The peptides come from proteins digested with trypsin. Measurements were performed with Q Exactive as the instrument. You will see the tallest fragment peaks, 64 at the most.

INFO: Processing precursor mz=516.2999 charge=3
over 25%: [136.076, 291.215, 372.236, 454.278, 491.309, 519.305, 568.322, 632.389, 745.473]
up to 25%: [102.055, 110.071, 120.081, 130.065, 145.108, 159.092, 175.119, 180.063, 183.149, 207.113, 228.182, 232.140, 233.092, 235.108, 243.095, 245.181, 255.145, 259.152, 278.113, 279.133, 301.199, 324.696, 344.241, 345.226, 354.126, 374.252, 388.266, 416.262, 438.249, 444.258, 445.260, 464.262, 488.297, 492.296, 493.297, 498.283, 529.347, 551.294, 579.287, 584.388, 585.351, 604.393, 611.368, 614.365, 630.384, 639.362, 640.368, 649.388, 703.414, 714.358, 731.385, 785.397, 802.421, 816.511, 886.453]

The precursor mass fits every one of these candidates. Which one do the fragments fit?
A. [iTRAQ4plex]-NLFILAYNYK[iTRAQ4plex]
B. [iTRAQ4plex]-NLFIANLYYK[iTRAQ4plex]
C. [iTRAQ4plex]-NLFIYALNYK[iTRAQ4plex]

Pick A, [iTRAQ4plex]-NLFILAYNYK[iTRAQ4plex]. b and y ions that find a matching peak: 11 for A, 7 for B and 7 for C.

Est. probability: 0.99
Peak identities: 519.305 b3, 136.076 imm. Y, 632.389 b4, 291.215 y1, 454.278 y2, 372.236 b2, 568.322 y3, 745.473 b5, 491.309 a3, 551.294 y3-17, 120.081 imm. F, 145.108 intact tag, 731.385 y4, 714.358 y4-17, 802.421 y5, 604.393 a4, 259.152 b1, 207.113 internal AY-28, 816.511 b6, 785.397 y5-17, 344.241 a2, 278.113 internal YN, 235.108 internal AY